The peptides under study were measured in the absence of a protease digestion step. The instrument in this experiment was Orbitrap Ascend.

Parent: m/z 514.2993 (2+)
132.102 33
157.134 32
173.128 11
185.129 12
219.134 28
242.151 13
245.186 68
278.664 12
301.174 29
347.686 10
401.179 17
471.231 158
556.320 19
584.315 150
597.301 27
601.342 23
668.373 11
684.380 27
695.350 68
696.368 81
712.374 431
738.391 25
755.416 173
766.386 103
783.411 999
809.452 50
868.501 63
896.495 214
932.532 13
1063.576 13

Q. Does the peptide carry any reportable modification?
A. Negative.

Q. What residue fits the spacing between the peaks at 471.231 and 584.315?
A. Subtraction gives 113.084, which matches the residue mass of leucine or isoleucine (L/I) (113.084).

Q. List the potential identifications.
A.
1. REANLQALI 99%

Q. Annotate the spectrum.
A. 132.102 -> y1, 157.134 -> AL-CO internal, 185.129 -> AL internal, 242.151 -> LQ internal, 245.186 -> y2, 347.686 -> b6-H2O++, 471.231 -> b4, 556.320 -> a5, 584.315 -> b5, 684.380 -> a6, 695.350 -> b6-NH3, 712.374 -> b6, 755.416 -> a7, 766.386 -> b7-NH3, 783.411 -> b7, 868.501 -> a8, 896.495 -> b8